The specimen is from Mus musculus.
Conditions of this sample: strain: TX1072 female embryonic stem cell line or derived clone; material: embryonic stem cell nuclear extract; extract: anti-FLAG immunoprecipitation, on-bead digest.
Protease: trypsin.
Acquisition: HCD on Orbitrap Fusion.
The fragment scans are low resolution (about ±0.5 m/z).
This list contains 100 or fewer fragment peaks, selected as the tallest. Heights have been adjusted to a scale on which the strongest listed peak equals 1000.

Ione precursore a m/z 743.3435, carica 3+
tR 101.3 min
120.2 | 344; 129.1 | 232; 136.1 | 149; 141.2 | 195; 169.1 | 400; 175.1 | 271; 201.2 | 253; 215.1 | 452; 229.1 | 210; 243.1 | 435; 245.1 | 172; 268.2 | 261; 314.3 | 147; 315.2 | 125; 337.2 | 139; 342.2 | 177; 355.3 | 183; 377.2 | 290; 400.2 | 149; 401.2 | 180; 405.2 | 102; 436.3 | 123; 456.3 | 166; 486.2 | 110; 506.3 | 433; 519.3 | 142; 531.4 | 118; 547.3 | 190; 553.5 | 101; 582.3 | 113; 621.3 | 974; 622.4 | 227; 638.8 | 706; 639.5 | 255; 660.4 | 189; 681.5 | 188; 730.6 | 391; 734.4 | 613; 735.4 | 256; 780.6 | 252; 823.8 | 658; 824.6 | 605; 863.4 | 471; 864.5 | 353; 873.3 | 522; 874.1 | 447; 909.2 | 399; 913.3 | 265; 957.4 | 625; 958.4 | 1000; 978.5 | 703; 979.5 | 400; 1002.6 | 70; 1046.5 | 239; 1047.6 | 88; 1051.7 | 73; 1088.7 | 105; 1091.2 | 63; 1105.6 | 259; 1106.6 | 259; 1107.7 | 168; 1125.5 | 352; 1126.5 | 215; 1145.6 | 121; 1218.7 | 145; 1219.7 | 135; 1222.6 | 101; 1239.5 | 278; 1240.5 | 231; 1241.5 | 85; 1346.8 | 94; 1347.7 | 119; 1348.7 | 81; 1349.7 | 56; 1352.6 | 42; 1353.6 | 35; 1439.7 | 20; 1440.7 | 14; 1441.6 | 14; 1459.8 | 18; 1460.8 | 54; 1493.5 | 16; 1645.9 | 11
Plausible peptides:
1. AAQEFLESLNFDEIDECVR, 0.99
PTMs: none; Precursor mass error: -0.7 ppm; Explained intensity: 35%; Source protein: Unconventional myosin-X (Myo10, F8VQB6); Position in protein: 936-954; Taxon: Mus musculus; Measured neutral mass: 2227.009 Da; Stretches of unproven order: A1-Q3, C17-V18
Peak annotations: 621.3 (y5), 978.5 (y8), 734.4 (y6), 863.4 (y7), 243.1 (a3), 506.3 (y4), 1125.5 (y9), 120.2 (immonium F), 377.2 (y3), 1239.5 (y10), 175.1 (y1), 735.4 (y6 iso1), 1240.5 (y10 iso1), 622.4 (y5 iso1), 1126.5 (y9 iso1), 547.3 (b5), 660.4 (b6), 136.1 (b3(2+)), 400.2 (b4), 519.3 (a5), 486.2 (b9-H2O(2+)), 1222.6 (y10-NH3), 1352.6 (y11), 1353.6 (y11 iso1), 1439.7 (y12), 1440.7 (y12 iso1)